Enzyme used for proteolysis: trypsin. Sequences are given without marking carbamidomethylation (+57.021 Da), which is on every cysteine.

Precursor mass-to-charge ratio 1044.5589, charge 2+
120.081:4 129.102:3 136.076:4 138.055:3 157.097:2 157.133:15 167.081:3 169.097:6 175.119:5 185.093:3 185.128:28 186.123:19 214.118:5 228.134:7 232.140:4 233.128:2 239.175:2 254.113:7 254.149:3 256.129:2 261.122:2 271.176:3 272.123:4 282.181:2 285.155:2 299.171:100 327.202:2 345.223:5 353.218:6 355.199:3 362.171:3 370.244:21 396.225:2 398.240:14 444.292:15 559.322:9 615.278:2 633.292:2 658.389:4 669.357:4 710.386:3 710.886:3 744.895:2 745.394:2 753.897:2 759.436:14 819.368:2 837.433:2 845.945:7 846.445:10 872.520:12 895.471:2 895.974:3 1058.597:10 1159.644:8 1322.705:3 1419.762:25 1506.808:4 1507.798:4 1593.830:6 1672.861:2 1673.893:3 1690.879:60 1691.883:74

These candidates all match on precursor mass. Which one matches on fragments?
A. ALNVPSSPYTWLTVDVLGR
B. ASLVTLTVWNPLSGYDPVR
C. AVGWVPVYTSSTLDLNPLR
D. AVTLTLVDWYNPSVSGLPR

The peptide is ALNVPSSPYTWLTVDVLGR (A). Totals of matched b and y ions: 23 for A, 1 for B, 2 for C and 1 for D.

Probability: 0.99
Annotated peaks: 136.076 Y immonium, 157.097 int. PS-CO, 157.133 a2, 167.081 int. PS-H2O, 175.119 y1, 185.093 int. PS, 185.128 b2, 186.123 int. NV-CO, 214.118 int. NV, 228.134 int. LN, 232.140 y2, 233.128 int. PY-CO, 254.113 int. PSS-H2O, 261.122 int. PY, 271.176 a3, 272.123 int. PSS, 299.171 b3, 327.202 int. LNV, 345.223 y3, 362.171 int. PYT, 370.244 a4, 398.240 b4, 444.292 y4, 559.322 y5, 633.292 int. PSSPYT, 658.389 y6, 669.357 b7, 710.386 y12²⁺, 710.886 y12²⁺+i, 744.895 y13-H2O²⁺, 745.394 y13-NH3²⁺, 753.897 y13²⁺, 759.436 y7, 837.433 y15-NH3²⁺, 845.945 y15²⁺, 846.445 y15²⁺+i, 872.520 y8, 895.471 y16²⁺, 895.974 y16²⁺+i, 1058.597 y9, 1159.644 y10, 1322.705 y11, 1419.762 y12, 1506.808 y13, 1507.798 y13+i, 1593.830 y14, 1672.861 y15-H2O, 1690.879 y15, 1691.883 y15+i